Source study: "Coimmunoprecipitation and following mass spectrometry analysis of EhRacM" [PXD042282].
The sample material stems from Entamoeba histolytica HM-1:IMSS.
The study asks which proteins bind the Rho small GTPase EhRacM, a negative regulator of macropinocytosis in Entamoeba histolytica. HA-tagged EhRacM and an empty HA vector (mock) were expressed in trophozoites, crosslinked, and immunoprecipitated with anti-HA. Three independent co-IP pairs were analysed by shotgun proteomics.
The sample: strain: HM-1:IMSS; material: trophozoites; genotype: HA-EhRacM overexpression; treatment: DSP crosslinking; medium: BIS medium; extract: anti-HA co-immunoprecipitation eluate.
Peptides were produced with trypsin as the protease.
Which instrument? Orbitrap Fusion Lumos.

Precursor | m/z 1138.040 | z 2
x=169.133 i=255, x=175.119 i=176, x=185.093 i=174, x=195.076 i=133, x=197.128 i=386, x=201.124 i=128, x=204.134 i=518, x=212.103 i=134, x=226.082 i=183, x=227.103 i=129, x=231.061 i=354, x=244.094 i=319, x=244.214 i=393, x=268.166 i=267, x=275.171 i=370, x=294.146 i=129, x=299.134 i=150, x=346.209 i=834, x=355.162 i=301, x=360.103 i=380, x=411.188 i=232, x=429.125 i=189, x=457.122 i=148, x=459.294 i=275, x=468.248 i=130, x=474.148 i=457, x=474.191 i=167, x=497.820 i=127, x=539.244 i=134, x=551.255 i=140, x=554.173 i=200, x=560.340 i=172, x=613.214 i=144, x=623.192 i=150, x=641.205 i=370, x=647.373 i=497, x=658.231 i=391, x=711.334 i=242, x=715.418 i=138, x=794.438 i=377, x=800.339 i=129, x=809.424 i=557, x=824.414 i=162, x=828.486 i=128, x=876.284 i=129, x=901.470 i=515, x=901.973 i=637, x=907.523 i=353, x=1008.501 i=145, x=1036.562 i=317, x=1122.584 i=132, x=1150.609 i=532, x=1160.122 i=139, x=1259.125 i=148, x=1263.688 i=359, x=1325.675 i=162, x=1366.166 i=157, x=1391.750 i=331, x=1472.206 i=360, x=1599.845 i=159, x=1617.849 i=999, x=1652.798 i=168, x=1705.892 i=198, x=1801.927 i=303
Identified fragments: 204.134 = y(2) +GK; 275.171 = y(3) +A; 346.209 = y(4) +A; 459.294 = y(5) +I; 560.340 = y(6) +T; 647.373 = y(7) +S; 794.438 = y(8) +F; 907.523 = y(9) +I; 1036.562 = y(10) +E; 1150.609 = y(11) +N; 1263.688 = y(12) +L; 1391.750 = y(13) +Q; 1617.849 = y(15) +PE; 809.424 = y(15)(2+); 1801.927 = y(17) +PS; 901.470 = y(17)(2+); 231.061 = b(2) +N(deam)D; 360.103 = b(3) +E; 474.148 = b(4) +N; 658.231 = b(6) +PS; 1599.845 = y(15)-18; 457.122 = b(4)-17; 554.173 = b(5)-17; 641.205 = b(6)-17; 185.093 = internal PS; 212.103 = internal NP; 226.082 = internal EN-18; 227.103 = internal PE; 244.094 = internal EN; 299.134 = internal NPS; 355.162 = internal PEQ; 411.188 = internal PSPE; 468.248 = internal PEQL; 539.244 = internal PSPEQ; 711.334 = internal PEQLNE; 901.973 = y(17)(2+) isotope
Peptide: N(deam)DENPSPEQLNEIFSTIAAGK 0.90
Modifications: deamidation on N1
Molecular formula: C97H151N25O38
Calculated monoisotopic mass: 2274.0652 Da
Explained intensity: 71%
Backbone bonds with an ion: 16 of 20
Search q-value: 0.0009
Protein's organism: Entamoeba histolytica
Measured neutral mass: 2274.065 Da